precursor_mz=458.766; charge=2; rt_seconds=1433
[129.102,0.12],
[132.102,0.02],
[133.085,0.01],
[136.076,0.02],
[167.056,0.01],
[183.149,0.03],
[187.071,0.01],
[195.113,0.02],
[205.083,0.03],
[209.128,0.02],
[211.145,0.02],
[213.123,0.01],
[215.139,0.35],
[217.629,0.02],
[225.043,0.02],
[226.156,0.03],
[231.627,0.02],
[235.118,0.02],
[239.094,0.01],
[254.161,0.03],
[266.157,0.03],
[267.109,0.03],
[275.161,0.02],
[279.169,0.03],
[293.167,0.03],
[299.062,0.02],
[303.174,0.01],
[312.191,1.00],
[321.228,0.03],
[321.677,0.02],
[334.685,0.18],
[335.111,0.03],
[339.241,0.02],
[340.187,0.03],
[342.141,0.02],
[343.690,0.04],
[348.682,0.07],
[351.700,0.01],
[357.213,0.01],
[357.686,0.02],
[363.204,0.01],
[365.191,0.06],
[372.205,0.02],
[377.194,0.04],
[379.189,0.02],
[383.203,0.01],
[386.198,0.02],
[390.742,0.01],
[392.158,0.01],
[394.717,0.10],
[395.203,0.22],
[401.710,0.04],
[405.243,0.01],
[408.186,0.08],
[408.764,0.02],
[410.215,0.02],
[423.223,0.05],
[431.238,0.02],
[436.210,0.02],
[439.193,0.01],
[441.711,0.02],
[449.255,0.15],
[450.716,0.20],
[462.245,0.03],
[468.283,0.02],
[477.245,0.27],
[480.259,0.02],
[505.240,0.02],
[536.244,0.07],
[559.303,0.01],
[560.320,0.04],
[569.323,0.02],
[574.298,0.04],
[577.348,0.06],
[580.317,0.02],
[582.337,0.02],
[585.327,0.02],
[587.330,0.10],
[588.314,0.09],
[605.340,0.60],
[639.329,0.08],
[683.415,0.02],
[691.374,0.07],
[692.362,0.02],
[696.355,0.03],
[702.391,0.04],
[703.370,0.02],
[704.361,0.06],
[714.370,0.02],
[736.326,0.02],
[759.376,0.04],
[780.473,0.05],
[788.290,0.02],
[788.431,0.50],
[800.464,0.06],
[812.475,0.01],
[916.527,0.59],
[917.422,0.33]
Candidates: {"KPLEHPPV": "99%"}
PTMs: none
Chemical formula: C43H69N11O11
Calculated mass: 915.5178 Da
Intensity explained: 61%
Cleavages seen: 6 of 7
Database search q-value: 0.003
Protein match: tRNA-splicing endonuclease subunit Sen2 (TSEN2, Q8NCE0)
Protein's organism: Homo sapiens
Observed mass: 915.517 Da
Order not shown by the fragments: P7-V8
Peaks accounted for: 183.149: int(PL-CO), 195.113: int(PP), 209.128: b2-NH3, 211.145: int(PL), 215.139: y2, 226.156: b2, 235.118: int(HP), 267.109: int(EH), 303.174: b5²⁺, 312.191: y3, 321.228: b3-H2O, 339.241: b3, 340.187: int(PLE), 351.700: b6²⁺, 394.717: y7²⁺, 431.238: y4-H2O, 449.255: y4, 468.283: b4, 477.245: int(PLEH), 574.298: int(PLEHP), 577.348: a5, 587.330: b5-H2O, 588.314: b5-NH3, 605.340: b5, 691.374: y6, 702.391: b6, 788.431: y7, 916.527: precursor

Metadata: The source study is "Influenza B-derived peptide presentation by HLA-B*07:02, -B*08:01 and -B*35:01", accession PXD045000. The sample was prepared from Homo sapiens. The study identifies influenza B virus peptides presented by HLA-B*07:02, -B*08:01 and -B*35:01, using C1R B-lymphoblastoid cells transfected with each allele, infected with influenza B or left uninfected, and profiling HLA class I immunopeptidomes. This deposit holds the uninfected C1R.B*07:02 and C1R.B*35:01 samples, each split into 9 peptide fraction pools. Conditions of this sample: strain: C1R.B*07:02; material: B-lymphoblastoid cells; genotype: transfected with HLA-B*07:02; treatment: uninfected; extract: HLA class I peptides immunopurified with W6/32 antibody; fraction: pool 9. The samples were not digested with a protease. Acquisition instrument: Q Exactive.